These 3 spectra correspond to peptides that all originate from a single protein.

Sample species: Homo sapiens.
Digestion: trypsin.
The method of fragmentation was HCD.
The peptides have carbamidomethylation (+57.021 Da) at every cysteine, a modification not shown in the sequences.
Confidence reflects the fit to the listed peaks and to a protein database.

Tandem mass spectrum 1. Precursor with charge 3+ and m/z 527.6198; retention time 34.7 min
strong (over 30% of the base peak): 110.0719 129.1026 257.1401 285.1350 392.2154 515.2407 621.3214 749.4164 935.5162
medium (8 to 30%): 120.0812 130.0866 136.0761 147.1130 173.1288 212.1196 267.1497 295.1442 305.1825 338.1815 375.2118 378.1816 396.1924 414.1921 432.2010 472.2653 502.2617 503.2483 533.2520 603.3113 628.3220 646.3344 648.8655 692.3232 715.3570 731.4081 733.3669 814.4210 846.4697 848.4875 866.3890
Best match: HFFTLSVKTQSGTK [0.99]
Fragment matches:
imm(H)	110.0719
imm(F)	120.0812
y1-H2O	129.1026
y1-NH3	130.0866
y1	147.1130
a2	257.1401
int(FF-CO)	267.1497
b2	285.1350
int(FF)	295.1442
y3	305.1825
y7++	375.2118
int(FFT-H2O)	378.1816
y4	392.2154
int(FFT)	396.1924
b3-H2O	414.1921
b3	432.2010
y5-H2O	502.2617
y5-NH3	503.2483
b4-H2O	515.2407
b4	533.2520
y6-H2O	603.3113
y6	621.3214
b5-H2O	628.3220
b5	646.3344
y12++	648.8655
b6-H2O	715.3570
y7-H2O	731.4081
b6	733.3669
y7	749.4164
b7-H2O	814.4210
y8	848.4875
y9	935.5162

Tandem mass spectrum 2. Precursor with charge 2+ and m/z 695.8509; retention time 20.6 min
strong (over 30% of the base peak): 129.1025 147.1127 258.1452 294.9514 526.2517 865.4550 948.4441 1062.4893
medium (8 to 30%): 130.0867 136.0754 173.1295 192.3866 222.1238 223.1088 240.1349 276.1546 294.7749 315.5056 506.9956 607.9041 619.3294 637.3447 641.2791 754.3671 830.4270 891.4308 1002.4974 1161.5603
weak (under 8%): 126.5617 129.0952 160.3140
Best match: KTVNGHLDSYEK [0.99]
Fragment matches:
y1-H2O	129.1025
y1-NH3	130.0867
imm(Y)	136.0754
y1	147.1127
y2-H2O	258.1452
y2	276.1546
y4	526.2517
b6-H2O	619.3294
b6	637.3447
y5	641.2791
y6	754.3671
b8	865.4550
y7	891.4308
y8	948.4441
y9	1062.4893
y10	1161.5603

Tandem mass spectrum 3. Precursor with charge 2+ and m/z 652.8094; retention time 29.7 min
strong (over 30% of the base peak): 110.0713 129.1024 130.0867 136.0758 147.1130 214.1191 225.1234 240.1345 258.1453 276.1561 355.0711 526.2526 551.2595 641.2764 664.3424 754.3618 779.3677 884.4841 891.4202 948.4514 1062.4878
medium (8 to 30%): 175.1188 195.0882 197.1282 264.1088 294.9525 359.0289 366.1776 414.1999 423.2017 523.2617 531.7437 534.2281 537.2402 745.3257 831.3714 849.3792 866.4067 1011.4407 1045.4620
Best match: [+42.0106]-TVNGHLDSYEK [0.99]
Fragment matches:
imm(H)	110.0713
y1-H2O	129.1024
y1-NH3	130.0867
imm(Y)	136.0758
y1	147.1130
int(GH)	195.0882
int(VN)	214.1191
b2-H2O	225.1234
y2-H2O	258.1453
y2	276.1561
int(HLD)	366.1776
b4	414.1999
int(GHLD)	423.2017
a5	523.2617
y4	526.2526
y9++	531.7437
b5-NH3	534.2281
b5	551.2595
y5	641.2764
b6	664.3424
y6	754.3618
b7	779.3677
b8-NH3	849.3792
b8	866.4067
y7	891.4202
y8	948.4514
y9-NH3	1045.4620
y9	1062.4878

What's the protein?
Suppressor of cytokine signaling 3 (SOCS3, O14543).

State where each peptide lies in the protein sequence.
HFFTLSVKTQSGTK (78-91), KTVNGHLDSYEK (195-206), TVNGHLDSYEK (196-206).

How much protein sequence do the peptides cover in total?
Coverage 12% (26/225 residues).